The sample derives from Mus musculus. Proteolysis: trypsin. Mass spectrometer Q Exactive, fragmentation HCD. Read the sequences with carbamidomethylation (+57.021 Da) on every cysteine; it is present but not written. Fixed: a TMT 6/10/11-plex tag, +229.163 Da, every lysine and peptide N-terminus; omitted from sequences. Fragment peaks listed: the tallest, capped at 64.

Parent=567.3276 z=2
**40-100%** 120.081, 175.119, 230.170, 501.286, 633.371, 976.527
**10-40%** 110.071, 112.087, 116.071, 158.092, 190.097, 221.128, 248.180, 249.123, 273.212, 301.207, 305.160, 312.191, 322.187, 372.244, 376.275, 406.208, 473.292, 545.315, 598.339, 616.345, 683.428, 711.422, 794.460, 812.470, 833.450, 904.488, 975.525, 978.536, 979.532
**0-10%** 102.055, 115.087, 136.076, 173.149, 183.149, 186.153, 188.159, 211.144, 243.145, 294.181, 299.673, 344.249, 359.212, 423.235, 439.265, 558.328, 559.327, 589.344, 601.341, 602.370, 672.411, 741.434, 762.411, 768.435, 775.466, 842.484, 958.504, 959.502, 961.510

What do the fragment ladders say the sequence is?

The precursor ion at m/z 567.3276 carries charge 2+, so its neutral mass is 1132.641 Da.

Beginning at water plus a proton (19.018), read the y ions from the C-terminus:
y1 175.119: +156.101 = R
y2 322.187: +147.068 = F
y3 423.235: +101.048 = T
y5 633.371: +210.136 = tentatively L/I + P, order unknown
y6 762.411: +129.040 = E
y7 833.450: +71.039 = A
The gap from the last y ion to the whole peptide (MH+) is 300.20, which corresponds to A with the terminal +229.16

The b ions, taken from the N-terminus, build up from a proton (1.007):
b1 301.207: +300.200 = A with the terminal +229.16
b2 372.244: +71.037 = A
b3 501.286: +129.042 = E
b4 598.339: +97.053 = P
b5 711.422: +113.083 = L/I
b6 812.470: +101.048 = T
Gap between the last b ion and the whole peptide (MH+, less water): 303.17 = tentatively F + R, order unknown

The spectrum is assigned to AAEPLTFR, calculated mass 1132.644 Da. Telling L from I takes more than these masses.

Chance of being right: 99%
Peak identities:
102.055 E immonium
112.087 R-17 immonium
120.081 F immonium
158.092 y1-17
175.119 y1
183.149 int. PL-28
211.144 int. PL
221.128 int. TF-28
230.170 tag ion
249.123 int. TF
273.212 a1
294.181 int. PLT-18
301.207 b1
305.160 y2-17
312.191 int. PLT
322.187 y2
344.249 a2
372.244 b2
406.208 y3-17
423.235 y3
473.292 a3
501.286 b3
558.328 p-18^2
598.339 b4
616.345 y5-17
633.371 y5
683.428 a5
711.422 b5
762.411 y6
794.460 b6-18
812.470 b6
833.450 y7